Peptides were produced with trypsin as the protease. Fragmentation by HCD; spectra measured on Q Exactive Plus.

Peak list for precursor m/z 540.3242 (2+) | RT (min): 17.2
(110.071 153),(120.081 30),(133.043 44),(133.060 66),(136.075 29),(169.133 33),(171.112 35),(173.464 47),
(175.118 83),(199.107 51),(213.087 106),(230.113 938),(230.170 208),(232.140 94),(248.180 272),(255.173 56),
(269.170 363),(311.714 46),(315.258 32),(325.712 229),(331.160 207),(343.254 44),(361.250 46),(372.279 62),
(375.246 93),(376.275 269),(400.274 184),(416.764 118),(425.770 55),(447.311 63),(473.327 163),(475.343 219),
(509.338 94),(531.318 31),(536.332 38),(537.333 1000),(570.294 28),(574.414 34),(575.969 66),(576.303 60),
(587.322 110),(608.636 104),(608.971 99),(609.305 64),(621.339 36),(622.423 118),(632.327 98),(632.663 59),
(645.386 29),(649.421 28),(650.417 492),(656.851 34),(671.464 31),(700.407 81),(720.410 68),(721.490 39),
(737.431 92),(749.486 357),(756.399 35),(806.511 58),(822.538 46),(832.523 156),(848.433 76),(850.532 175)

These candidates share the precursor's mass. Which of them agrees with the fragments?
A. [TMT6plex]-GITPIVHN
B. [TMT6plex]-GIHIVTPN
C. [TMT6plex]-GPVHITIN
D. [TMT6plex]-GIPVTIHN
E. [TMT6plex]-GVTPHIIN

Answer: B ([TMT6plex]-GIHIVTPN).

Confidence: 0.99
Annotated peaks: 110.071 -> imm. H; 133.060 -> y1; 171.112 -> internal TP-CO; 199.107 -> internal TP; 213.087 -> y2-NH3; 230.113 -> y2; 230.170 -> whole tag; 325.712 -> b4 2+; 331.160 -> y3; 372.279 -> a2; 375.246 -> b5 2+; 400.274 -> b2; 416.764 -> b6-H2O 2+; 425.770 -> b6 2+; 509.338 -> a3; 531.318 -> p-H2O 2+; 537.333 -> b3; 622.423 -> a4; 650.417 -> b4; 721.490 -> a5; 749.486 -> b5; 822.538 -> a6; 832.523 -> b6-H2O; 850.532 -> b6